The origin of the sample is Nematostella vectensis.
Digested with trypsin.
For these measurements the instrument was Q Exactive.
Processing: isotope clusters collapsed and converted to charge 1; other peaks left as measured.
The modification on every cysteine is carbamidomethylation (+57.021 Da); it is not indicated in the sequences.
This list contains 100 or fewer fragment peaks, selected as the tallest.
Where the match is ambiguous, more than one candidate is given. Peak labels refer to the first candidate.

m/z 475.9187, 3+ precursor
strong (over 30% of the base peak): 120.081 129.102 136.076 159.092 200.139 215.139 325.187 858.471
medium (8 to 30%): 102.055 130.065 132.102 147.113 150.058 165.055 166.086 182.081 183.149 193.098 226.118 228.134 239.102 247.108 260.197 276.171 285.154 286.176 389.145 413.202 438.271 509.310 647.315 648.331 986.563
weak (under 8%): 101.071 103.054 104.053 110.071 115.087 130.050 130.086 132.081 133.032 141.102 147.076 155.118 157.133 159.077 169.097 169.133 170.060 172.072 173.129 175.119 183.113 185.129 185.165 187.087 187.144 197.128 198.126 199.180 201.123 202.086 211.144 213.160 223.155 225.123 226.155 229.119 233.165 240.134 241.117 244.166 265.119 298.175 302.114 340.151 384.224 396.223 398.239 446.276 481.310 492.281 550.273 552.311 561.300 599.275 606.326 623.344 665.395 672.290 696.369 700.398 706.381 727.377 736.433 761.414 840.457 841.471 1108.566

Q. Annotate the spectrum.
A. y1-H2O (129.102); F immonium (120.081); Y immonium (136.076); W immonium (159.092); y7 (858.471); y5 (648.331); y1 (147.113); y2 (260.197); y8 (986.563); internal-SDW (389.145); b5-H2O (647.315); a1 (102.055); internal-PLSD (413.202); y1-NH3 (130.086); y3 (446.276); y6 (761.414); a2 (265.119); y4 (561.300); internal-PLS (298.175); y7-H2O (840.457); b4-H2O (550.273)

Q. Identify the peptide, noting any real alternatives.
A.
1. EYFKPLSDWLK (confident)

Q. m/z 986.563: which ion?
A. The ion y8 gives the peak at m/z 986.563; it corresponds to the last 8 residues (KPLSDWLK), charge 1+.